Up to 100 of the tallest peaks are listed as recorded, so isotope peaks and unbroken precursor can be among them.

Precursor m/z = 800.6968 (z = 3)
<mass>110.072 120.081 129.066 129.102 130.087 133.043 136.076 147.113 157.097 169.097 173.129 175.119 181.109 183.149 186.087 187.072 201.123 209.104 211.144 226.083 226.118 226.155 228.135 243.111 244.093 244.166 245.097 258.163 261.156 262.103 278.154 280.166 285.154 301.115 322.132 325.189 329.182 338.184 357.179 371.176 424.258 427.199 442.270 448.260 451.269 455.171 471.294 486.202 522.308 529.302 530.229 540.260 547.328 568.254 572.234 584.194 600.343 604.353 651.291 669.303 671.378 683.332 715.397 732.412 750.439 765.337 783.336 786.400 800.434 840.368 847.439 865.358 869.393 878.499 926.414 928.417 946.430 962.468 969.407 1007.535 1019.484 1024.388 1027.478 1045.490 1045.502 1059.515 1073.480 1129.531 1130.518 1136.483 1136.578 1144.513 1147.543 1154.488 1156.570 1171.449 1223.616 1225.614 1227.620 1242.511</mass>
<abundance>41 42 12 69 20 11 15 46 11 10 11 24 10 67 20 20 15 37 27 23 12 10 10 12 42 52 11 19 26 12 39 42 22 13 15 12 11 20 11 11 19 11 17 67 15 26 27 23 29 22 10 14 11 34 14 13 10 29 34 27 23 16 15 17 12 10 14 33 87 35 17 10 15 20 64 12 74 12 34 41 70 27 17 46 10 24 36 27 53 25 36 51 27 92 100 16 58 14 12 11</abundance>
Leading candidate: HAMDLTNGEQGVQGDDQGVGLMK (highly likely, 90%)
PTMs: none
Error: -6.7 ppm
Share of listed intensity explained: 36%
Cleavages seen: 17 of 22
Precursor neutral mass: 2399.069 Da
Annotated peaks: 147.113 (y1); 278.154 (y2); 448.260 (y4); 547.328 (y5); 604.353 (y6); 732.412 (y7); 847.439 (y8); 962.468 (y9); 1019.484 (y10); 1147.543 (y11); 209.104 (b2); 455.171 (b4); 568.254 (b5); 669.303 (b6); 840.368 (b8); 969.407 (b9); 1154.488 (b11); 129.102 (y1-H2O); 130.087 (y1-NH3); 1129.531 (y11-H2O); 1130.518 (y11-NH3); 322.132 (b3-H2O); 651.291 (b6-H2O); 765.337 (b7-H2O); 1136.483 (b11-H2O); 181.109 (a2); 540.260 (a5); 285.154 (internal QGV); 301.115 (internal NGE); 329.182 (internal LTN); 110.072 (Imm-H)

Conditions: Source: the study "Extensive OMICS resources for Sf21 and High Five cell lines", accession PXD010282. The study covers Spodoptera frugiperda and Trichoplusia ni. Proteins were subjected to digestion with trypsin. Fragments with a clear isotope pattern were recalculated as singly charged ions.